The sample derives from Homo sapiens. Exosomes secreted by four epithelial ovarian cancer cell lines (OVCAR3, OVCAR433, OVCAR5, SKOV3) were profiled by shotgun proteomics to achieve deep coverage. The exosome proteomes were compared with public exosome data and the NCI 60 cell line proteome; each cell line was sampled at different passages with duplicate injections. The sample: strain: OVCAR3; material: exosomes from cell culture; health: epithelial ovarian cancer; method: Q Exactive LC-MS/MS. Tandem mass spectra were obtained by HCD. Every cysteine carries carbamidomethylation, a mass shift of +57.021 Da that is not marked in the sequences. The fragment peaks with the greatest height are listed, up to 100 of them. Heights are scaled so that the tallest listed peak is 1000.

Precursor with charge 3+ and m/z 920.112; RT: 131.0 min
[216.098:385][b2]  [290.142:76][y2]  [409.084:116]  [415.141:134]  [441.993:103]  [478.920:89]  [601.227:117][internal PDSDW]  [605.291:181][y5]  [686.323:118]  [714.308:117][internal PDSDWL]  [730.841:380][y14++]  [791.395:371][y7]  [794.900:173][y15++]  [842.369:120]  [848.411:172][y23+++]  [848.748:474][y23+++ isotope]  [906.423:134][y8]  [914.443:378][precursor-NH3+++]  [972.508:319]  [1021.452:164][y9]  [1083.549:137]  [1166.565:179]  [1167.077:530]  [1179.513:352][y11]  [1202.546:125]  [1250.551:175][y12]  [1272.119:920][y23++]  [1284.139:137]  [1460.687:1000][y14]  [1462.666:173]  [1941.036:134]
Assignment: NTPDSDWLQLKPLAGTDDSVVSEDR
Confidence: probable
PTMs: none